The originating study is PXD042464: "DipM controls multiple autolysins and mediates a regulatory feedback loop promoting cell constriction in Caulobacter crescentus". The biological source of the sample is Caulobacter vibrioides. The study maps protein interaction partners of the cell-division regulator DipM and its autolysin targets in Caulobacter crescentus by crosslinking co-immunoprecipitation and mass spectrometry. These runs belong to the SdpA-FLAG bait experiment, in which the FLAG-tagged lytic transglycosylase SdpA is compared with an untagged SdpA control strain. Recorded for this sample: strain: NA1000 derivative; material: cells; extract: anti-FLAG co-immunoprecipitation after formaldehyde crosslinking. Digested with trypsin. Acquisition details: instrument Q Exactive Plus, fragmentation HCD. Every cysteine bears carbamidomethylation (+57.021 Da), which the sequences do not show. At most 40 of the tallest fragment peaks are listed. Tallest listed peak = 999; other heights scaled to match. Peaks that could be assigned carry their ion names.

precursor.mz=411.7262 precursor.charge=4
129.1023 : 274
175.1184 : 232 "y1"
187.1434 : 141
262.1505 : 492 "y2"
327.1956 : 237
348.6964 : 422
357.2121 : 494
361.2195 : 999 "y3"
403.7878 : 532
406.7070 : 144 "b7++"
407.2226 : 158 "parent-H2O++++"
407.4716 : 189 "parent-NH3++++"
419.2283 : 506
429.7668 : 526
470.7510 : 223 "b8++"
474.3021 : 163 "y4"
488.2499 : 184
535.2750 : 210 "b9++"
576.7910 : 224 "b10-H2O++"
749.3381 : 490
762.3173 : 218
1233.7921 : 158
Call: REGRPSEKETLVSR (confidence 99%)
Chemical formula: C67H118N24O24
Cleavages seen: 7 of 13
Protein match: Polyribonucleotide nucleotidyltransferase (pnp, B8GWZ0)
Protein's organism: Caulobacter vibrioides